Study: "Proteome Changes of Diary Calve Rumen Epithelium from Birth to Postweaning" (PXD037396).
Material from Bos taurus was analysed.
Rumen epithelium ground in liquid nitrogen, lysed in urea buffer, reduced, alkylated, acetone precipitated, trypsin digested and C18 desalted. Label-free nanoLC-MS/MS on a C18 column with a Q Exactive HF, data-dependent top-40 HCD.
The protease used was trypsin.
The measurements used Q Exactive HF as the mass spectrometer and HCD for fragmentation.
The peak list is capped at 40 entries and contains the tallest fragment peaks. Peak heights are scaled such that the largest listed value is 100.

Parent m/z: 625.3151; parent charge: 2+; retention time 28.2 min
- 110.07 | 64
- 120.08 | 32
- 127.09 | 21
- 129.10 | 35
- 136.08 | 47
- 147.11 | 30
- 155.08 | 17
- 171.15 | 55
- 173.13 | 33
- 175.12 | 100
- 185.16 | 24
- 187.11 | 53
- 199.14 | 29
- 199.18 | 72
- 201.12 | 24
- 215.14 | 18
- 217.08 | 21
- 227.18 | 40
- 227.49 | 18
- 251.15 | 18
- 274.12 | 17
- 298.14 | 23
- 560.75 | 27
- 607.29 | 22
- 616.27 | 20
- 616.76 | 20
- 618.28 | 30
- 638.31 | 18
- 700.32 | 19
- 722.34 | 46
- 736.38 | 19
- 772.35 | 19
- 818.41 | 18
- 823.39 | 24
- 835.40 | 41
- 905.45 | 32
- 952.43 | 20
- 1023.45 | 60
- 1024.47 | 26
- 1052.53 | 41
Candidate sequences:
1. ILAETPDSFEK (high)
Formula: C56H88N12O20
Explained intensity: 23%
Source protein: Nucleoporin 88 (NUP88, F6R672)
Precursor neutral mass: 1248.616 Da
Stretches of unproven order: P6-E10
Matched peaks: 199.18 [a2] | 722.34 [y6] | 227.18 [b2] | 129.10 [y1-H2O] | 120.08 [immonium F] | 147.11 [y1] | 823.39 [y7] | 952.43 [y8]